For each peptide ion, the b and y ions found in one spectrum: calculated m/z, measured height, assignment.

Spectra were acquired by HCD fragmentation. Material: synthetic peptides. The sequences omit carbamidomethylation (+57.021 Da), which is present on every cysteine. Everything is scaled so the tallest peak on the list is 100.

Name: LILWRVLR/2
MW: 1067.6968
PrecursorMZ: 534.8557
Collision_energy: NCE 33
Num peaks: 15
175.119 100 y1+
227.175 63 b2+
288.203 6 y2+
340.259 8 b3+
365.230 10 y5++
387.271 12 y3+
421.772 28 y6++
478.314 17 y7++
526.339 44 b4+
543.373 4 y4+
682.440 13 b5+
729.452 9 y5+
781.508 14 b6+
842.536 18 y6+
894.592 40 b7+

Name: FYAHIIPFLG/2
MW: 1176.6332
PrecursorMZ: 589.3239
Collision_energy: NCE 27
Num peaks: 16
189.123 29 y2+
311.139 1 b2+
336.192 2 y3+
373.205 2 b6++
382.176 1 b3+
421.732 21 b7++
433.245 22 y4+
495.266 24 b8++
519.235 7 b4+
546.329 1 y5+
551.808 5 b9++
632.319 28 b5+
745.403 62 b6+
842.456 7 b7+
867.509 1 y8+
989.524 100 b8+

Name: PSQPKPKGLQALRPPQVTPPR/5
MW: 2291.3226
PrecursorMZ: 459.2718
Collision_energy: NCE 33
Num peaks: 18
175.119 65 y1+
185.092 5 b2+
272.172 22 y2+
313.151 15 b3+
369.224 100 y3+
467.949 20 b13+++
470.272 42 y4+
500.300 17 b14+++
524.307 9 y9++
569.341 21 y5+
575.337 49 b16+++
580.849 32 y10++
585.684 17 y16+++
608.360 18 b17+++
616.367 47 y11++
680.396 9 y12++
765.449 13 y14++
862.502 15 b16++

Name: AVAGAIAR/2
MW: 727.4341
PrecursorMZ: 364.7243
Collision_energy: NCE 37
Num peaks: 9
171.113 45 b2+
175.119 100 y1+
242.150 16 b3+
246.156 15 y2+
299.171 11 b4+
359.240 10 y3+
430.277 9 y4+
487.299 62 y5+
558.336 93 y6+

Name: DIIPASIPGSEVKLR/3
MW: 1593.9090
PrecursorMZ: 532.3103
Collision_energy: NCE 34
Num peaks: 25
175.119 7 y1+
208.653 1 y3++
229.118 96 b2+
258.187 4 y4++
288.203 4 y2+
322.708 1 y5++
342.202 10 b3+
366.224 2 y6++
394.735 1 y7++
416.298 5 y3+
439.255 1 b4+
443.261 78 y8++
499.803 6 y9++
515.366 5 y4+
543.319 8 y10++
578.838 9 y11++
627.364 40 y12++
644.409 2 y5+
683.906 4 y13++
731.441 2 y6+
788.462 7 y7+
885.515 100 y8+
998.599 3 y9+
1085.631 7 y10+
1156.668 2 y11+

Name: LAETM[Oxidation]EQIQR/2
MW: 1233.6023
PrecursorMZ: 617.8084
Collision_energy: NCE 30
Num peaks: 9
175.119 50 y1+
185.128 100 b2+
303.178 28 y2+
461.227 42 y7++
544.320 31 y4+
673.363 64 y5+
820.398 52 y6+
921.446 64 y7+
1050.488 71 y8+

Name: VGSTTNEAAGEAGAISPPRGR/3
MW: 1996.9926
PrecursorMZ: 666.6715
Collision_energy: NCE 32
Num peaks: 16
157.097 15 b2+
175.119 6 y1+
244.129 7 b3+
335.193 3 y6++
455.764 5 y9++
491.283 15 y10++
555.804 4 y11++
584.315 41 y12++
619.834 51 y13++
655.352 100 y14++
719.873 39 y15++
776.895 54 y16++
827.419 53 y17++
877.943 23 y18++
921.459 19 y19++
949.969 29 y20++